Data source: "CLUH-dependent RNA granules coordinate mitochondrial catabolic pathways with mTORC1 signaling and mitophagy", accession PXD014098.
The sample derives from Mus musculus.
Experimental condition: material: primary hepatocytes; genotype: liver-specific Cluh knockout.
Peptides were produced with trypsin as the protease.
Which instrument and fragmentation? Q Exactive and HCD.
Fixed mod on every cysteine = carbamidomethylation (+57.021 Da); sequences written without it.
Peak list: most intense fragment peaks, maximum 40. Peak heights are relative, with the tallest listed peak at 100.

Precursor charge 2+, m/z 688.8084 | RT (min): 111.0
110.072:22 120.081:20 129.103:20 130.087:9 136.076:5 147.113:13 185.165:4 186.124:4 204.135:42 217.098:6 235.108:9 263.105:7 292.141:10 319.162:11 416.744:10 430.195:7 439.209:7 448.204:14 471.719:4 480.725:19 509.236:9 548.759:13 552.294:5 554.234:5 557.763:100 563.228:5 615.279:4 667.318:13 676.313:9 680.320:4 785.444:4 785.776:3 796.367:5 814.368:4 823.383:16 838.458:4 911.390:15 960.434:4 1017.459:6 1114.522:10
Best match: FDPGHFLDEN(+0.98)GK, 99%
PTMs: deamidation on N10
Precursor mass error: -1.6 ppm
Bond coverage: 11 of 11
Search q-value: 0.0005
Neutral mass: 1375.602 Da
Residues whose order the peaks leave open: none
Interpreted peaks:
- imm H, 110.072
- imm F, 120.081
- y1-H2O, 129.103
- y1-NH3, 130.087
- y1, 147.113
- y2-H2O, 186.124
- y2, 204.135
- a2, 235.108
- b2, 263.105
- PGH internal, 292.141
- y3, 319.162
- y4-H2O, 430.195
- PGHF internal, 439.209
- y4, 448.204
- y8-H2O++, 471.719
- y8++, 480.725
- y9++, 509.236
- y10-H2O++, 548.759
- PGHFL internal, 552.294
- b5, 554.234
- y10++, 557.763
- y5, 563.228
- y11++, 615.279
- PGHFLD internal, 667.318
- y6, 676.313
- b7-H2O, 796.367
- y7, 823.383
- b8-H2O, 911.390
- y8, 960.434
- y9, 1017.459
- y10, 1114.522